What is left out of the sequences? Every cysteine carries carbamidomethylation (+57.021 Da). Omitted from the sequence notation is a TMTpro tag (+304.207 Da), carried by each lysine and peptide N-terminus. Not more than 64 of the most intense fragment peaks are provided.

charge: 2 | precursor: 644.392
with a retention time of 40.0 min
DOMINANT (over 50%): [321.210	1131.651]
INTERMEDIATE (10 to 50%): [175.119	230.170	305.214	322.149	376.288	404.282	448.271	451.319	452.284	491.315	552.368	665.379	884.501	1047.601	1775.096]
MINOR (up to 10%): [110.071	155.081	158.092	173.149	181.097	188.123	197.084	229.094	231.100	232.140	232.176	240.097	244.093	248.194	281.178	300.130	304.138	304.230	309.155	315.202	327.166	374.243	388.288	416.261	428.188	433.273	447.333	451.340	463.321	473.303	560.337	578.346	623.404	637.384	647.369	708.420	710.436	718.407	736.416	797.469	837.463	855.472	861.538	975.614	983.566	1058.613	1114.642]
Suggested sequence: VSSSATK - 99%
Modified residues: only the fixed ones
Matched intensity: 32%
Taxon: Mus musculus
Observed mass: 1286.769 Da
Fragment matches: 451.319 is y1, 552.368 is y2, 623.404 is y3, 710.436 is y4, 797.469 is y5, 884.501 is y6, 404.282 is b1, 491.315 is b2, 578.346 is b3, 665.379 is b4, 736.416 is b5, 837.463 is b6, 473.303 is b2-H2O, 560.337 is b3-H2O, 647.369 is b4-H2O, 718.407 is b5-H2O, 376.288 is a1, 463.321 is a2, 637.384 is a4, 708.420 is a5, 305.214 is whole tag

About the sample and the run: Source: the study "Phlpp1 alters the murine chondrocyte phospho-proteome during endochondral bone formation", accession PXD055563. Biological source: Mus musculus. Sample details: material: chondrocytes; extract: total protein (unenriched); fraction: 09. Cleavage enzyme: trypsin. The measurements were made on Orbitrap Fusion Lumos.